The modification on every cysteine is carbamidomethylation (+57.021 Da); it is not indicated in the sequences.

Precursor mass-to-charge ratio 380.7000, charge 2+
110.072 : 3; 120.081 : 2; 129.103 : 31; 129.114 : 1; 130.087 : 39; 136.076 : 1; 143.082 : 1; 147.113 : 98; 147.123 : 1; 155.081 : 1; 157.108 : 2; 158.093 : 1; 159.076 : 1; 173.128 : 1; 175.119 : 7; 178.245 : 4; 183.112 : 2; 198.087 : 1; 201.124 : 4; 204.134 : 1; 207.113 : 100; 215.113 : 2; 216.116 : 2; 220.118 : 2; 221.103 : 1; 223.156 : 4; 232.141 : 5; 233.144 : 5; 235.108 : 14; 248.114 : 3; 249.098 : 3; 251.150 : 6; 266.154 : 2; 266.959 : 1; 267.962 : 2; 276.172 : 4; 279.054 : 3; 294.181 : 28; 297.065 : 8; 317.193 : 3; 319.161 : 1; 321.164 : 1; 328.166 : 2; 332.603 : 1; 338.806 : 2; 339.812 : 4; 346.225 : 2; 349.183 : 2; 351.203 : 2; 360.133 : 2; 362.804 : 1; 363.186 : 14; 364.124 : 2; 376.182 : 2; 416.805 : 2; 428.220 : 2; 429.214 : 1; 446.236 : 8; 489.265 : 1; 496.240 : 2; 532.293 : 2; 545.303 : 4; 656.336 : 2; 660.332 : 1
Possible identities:
1. NTVEAAR | 90%
Chemical formula: C30H53N11O12 | Monoisotopic mass: 759.3875 Da | Precursor error: -2.7 ppm | Matched intensity: 7% | Backbone bonds with an ion: 4 of 6 | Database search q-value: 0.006 | Species: Moorella thermoacetica | Observed mass: 759.385 Da | Order not shown by the fragments: N1-T2
Labelled peaks:
110.072 : 3 [?]; 120.081 : 2 [?]; 129.103 : 31 [?]; 129.114 : 1 [imm(R)]; 130.087 : 39 [?]; 136.076 : 1 [?]; 143.082 : 1 [?]; 147.113 : 98 [?]; 147.123 : 1 [?]; 155.081 : 1 [?]; 157.108 : 2 [y1-H2O]; 158.093 : 1 [y1-NH3]; 159.076 : 1 [?]; 173.128 : 1 [?]; 175.119 : 7 [y1]; 178.245 : 4 [?]; 183.112 : 2 [?]; 198.087 : 1 [b2-H2O]; 201.124 : 4 [?]; 204.134 : 1 [?]; 207.113 : 100 [?]; 215.113 : 2 [?]; 216.116 : 2 [?]; 220.118 : 2 [?]; 221.103 : 1 [?]; 223.156 : 4 [?]; 232.141 : 5 [?]; 233.144 : 5 [?]; 235.108 : 14 [?]; 248.114 : 3 [?]; 249.098 : 3 [?]; 251.150 : 6 [?]; 266.154 : 2 [?]; 266.959 : 1 [?]; 267.962 : 2 [?]; 276.172 : 4 [?]; 279.054 : 3 [?]; 294.181 : 28 [?]; 297.065 : 8 [?]; 317.193 : 3 [y3]; 319.161 : 1 [?]; 321.164 : 1 [?]; 328.166 : 2 [?]; 332.603 : 1 [?]; 338.806 : 2 [?]; 339.812 : 4 [?]; 346.225 : 2 [?]; 349.183 : 2 [?]; 351.203 : 2 [?]; 360.133 : 2 [?]; 362.804 : 1 [?]; 363.186 : 14 [?]; 364.124 : 2 [?]; 376.182 : 2 [?]; 416.805 : 2 [?]; 428.220 : 2 [y4-H2O]; 429.214 : 1 [y4-NH3]; 446.236 : 8 [y4]; 489.265 : 1 [?]; 496.240 : 2 [?]; 532.293 : 2 [?]; 545.303 : 4 [y5]; 656.336 : 2 [?]; 660.332 : 1 [?]

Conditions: Origin (species): Moorella thermoacetica ATCC 39073. Proteomics of the Moorella thermoacetica-CdS photosynthetic biohybrid system, aiming to clarify electron transport, CO2 fixation and energy production. Recorded for this sample: strain: ATCC 39073. Proteolysis was carried out with trypsin. These are HCD spectra acquired on Orbitrap Fusion Lumos.